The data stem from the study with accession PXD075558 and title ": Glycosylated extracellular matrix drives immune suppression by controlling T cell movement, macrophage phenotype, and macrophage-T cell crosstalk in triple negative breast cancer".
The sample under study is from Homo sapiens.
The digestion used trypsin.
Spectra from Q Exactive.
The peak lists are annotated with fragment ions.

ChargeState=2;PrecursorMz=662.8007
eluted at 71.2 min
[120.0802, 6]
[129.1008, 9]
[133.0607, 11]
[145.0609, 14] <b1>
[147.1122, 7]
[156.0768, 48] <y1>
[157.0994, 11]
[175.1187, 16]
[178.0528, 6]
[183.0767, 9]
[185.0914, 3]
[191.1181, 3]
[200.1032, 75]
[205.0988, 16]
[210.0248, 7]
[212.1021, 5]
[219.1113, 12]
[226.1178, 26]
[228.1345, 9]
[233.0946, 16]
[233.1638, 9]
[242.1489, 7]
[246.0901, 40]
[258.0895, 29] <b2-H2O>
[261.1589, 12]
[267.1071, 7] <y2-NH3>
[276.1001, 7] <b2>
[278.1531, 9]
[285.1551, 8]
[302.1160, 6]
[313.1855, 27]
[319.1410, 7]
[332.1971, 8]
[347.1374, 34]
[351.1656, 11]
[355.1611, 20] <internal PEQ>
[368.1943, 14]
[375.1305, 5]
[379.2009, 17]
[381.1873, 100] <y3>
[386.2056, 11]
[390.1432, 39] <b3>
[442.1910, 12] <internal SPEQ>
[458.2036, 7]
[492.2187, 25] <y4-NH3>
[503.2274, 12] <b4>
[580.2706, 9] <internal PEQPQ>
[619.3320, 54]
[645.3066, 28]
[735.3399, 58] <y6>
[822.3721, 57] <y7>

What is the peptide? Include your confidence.
  (+43.01)-TMNISPEQPQH: probable, 90%

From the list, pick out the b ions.
b1, b2, b3 and b4.